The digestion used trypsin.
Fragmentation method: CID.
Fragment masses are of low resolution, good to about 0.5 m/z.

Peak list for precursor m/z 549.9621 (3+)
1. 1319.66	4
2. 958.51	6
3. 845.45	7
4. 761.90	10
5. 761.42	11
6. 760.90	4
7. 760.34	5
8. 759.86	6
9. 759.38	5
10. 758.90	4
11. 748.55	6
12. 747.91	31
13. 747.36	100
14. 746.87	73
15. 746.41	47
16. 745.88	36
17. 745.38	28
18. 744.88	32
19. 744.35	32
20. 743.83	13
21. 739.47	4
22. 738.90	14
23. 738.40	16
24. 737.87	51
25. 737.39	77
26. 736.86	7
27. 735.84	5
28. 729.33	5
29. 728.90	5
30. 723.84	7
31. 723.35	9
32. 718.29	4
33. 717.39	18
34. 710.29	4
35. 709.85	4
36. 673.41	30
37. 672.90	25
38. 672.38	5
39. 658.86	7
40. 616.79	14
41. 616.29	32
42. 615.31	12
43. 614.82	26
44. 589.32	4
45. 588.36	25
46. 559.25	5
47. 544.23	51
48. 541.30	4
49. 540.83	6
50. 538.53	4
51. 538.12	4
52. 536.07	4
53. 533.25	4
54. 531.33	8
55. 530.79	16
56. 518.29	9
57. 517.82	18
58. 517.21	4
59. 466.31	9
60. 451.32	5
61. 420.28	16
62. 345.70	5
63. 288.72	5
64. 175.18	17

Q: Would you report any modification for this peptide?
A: Yes, this peptide carries a TMTpro tag on the N-terminus.

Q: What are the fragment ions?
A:
737.39: b10++
544.23: prec-H2O+++
616.29: b8++
614.82: y10++
588.36: y5
672.90: b9++
717.39: y6
175.18: y1
530.79: b6++
420.28: b1
466.31: b5++
531.33: y4
845.45: y7
958.51: y8
672.38: b3-H2O
345.70: b3++
288.72: b2++
718.29: y6 13C
589.32: y5 13C

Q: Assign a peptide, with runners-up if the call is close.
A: (tmtpro)-DRNLQEGNLER
Confidence in the match: 99%

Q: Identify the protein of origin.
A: Transmembrane emp24 domain-containing protein 1 (TMED1, Q13445), residues 182 to 192.

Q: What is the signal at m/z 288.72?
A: The m/z 288.72 peak is b2++, meaning the first 2 residues (DR), charge 2+.

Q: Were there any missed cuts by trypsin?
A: The peptide has 1, after R2.